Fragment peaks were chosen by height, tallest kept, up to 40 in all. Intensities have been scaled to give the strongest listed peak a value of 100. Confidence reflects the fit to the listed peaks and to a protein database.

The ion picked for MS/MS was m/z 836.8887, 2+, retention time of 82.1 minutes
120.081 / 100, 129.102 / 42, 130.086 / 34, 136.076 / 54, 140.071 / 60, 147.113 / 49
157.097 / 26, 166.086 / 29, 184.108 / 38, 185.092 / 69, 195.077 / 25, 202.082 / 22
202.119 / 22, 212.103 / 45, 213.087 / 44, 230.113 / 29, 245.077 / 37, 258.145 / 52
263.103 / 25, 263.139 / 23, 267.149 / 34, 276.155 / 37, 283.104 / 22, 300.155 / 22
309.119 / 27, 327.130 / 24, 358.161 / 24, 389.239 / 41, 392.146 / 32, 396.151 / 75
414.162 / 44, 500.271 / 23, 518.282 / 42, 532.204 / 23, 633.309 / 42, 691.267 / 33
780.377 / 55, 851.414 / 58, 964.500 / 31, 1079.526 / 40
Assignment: QTNSYDLAFDELEK (99%)
Molecular formula: C73H109N17O28; Precursor mass error: +0.0 ppm; Backbone bonds with an ion: 10 of 13; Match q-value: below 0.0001; Species: Staphylococcus aureus; Neutral mass: 1671.763 Da
Peak identities:
120.081 / 100 imm(F), 129.102 / 42 y1-H2O+, 130.086 / 34 y1-NH3+, 136.076 / 54 imm(Y), 140.071 / 60 ?, 147.113 / 49 y1+
157.097 / 26 ?, 166.086 / 29 ?, 184.108 / 38 ?, 185.092 / 69 ?, 195.077 / 25 ?, 202.082 / 22 internal NS
202.119 / 22 a2+, 212.103 / 45 b2-H2O+, 213.087 / 44 b2-NH3+, 230.113 / 29 b2+, 245.077 / 37 internal DE, 258.145 / 52 y2-H2O+
263.103 / 25 internal FD, 263.139 / 23 ?, 267.149 / 34 ?, 276.155 / 37 y2+, 283.104 / 22 ?, 300.155 / 22 internal DLA
309.119 / 27 ?, 327.130 / 24 b3-NH3+, 358.161 / 24 internal DEL, 389.239 / 41 y3+, 392.146 / 32 internal FDE, 396.151 / 75 ?
414.162 / 44 b4-NH3+, 500.271 / 23 y4-H2O+, 518.282 / 42 y4+, 532.204 / 23 ?, 633.309 / 42 y5+, 691.267 / 33 b6-H2O+
780.377 / 55 y6+, 851.414 / 58 y7+, 964.500 / 31 y8+, 1079.526 / 40 y9+

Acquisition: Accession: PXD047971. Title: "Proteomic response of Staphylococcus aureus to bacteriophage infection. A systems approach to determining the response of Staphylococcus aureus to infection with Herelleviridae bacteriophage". Sample species: Staphylococcus aureus. Cleavage enzyme: trypsin. Spectra from Q Exactive HF.